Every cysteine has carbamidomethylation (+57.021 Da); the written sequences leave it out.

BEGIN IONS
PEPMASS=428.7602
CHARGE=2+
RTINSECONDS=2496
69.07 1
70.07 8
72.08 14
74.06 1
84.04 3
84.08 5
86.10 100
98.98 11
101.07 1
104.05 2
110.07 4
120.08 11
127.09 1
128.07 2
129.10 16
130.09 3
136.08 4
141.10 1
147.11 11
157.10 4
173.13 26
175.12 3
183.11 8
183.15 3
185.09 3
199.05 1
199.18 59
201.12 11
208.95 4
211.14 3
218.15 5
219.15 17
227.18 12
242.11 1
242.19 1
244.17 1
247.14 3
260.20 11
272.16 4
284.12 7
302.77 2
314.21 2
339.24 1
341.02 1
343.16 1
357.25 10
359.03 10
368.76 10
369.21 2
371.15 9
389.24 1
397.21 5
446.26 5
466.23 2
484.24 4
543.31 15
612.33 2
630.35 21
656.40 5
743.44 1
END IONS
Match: LISPGELK - 99%
Mods: none | Calculated monoisotopic mass: 855.5066 Da | Matched intensity: 71% | Bond coverage: 7 of 7 | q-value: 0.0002 | Organism: Drosophila melanogaster
Assigned peaks: 147.11: y1; 260.20: y2; 389.24: y3; 446.26: y4; 543.31: y5; 272.16: y5²⁺; 630.35: y6; 743.44: y7; 227.18: b2; 314.21: b3; 129.10: y1-H2O; 130.09: y1-NH3; 242.19: y2-H2O; 612.33: y6-H2O; 199.18: a2; 157.10: int(SP-CO); 173.13: int(IS-CO); 183.11: int(IS-H2O); 185.09: int(SP); 201.12: int(IS); 242.11: int(SPG); 284.12: int(PGE); 371.15: int(SPGE); 397.21: int(PGEL); 70.07: imm P; 84.04: imm E-H2O; 84.08: imm K-NH3; 86.10: imm L/I

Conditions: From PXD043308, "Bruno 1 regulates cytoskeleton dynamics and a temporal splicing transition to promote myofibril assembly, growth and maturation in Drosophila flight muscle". Taxon: Drosophila melanogaster. The study examines how the CELF family RNA-binding protein Bruno 1 (Bru1) controls myofibril assembly, growth and maturation and a developmental splicing transition in Drosophila indirect flight muscle. Whole-proteome label-free mass spectrometry compared control (w1118) and bru1 mutant (bru1M2) flight muscle at 72 h after puparium formation and in 1-day adults, with 4 biological replicates per genotype, alongside mRNA-Seq. Experimental condition: material: flight muscle. Protease for the digest: trypsin. Spectra were acquired by HCD fragmentation; the instrument was Q Exactive HF.